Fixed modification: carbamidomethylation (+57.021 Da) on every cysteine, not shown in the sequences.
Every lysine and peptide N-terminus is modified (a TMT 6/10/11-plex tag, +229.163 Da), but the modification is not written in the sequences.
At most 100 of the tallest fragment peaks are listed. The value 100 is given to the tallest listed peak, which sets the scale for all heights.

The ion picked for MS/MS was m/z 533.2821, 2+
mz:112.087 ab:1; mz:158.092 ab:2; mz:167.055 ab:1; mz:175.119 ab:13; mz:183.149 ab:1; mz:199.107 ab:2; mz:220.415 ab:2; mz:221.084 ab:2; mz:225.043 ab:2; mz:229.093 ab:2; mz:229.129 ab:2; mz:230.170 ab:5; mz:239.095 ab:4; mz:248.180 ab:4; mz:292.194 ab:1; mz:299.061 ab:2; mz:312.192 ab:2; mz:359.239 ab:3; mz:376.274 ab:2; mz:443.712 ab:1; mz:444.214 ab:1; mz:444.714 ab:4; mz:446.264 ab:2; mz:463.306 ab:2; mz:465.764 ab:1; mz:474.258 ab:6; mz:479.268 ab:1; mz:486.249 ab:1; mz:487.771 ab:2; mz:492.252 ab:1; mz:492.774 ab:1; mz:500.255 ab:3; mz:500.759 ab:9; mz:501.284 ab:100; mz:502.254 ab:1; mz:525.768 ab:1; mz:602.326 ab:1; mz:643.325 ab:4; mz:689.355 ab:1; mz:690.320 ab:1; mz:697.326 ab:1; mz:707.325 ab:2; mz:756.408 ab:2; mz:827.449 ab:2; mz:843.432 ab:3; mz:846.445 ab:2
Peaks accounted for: y1 = 175.119, y3 = 359.239, y5 = 602.326, y6 = 689.355, b4 = 707.325, y1-NH3 = 158.092, y2-NH3 = 229.129, b4-CH4SO = 643.325, b5-CH4SO = 756.408, b6-CH4SO = 827.449, p-CH4SO++ = 501.284, imm. R-NH3 = 112.087, tag ion = 230.170
Best hit: M[Oxidation]SNELAR
Confidence: fairly high
Next best: nothing close
PTMs: oxidation on M1; Elemental formula: C40[13C]4H77N12[15N]O15S; Calculated monoisotopic mass: 1064.5487 Da; Mass error: +0.9 ppm; Matched intensity: 66%; Backbone bonds with an ion: 4 of 6; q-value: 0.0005; Precursor neutral mass: 1064.550 Da

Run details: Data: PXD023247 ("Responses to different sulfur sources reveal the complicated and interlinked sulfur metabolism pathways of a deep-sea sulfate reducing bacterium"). Origin (species): Oceanidesulfovibrio marinus. Sample details: run type: fraction series; strain: CS1; material: cells. The proteins were cleaved with trypsin. Acquisition: HCD on Q Exactive Plus.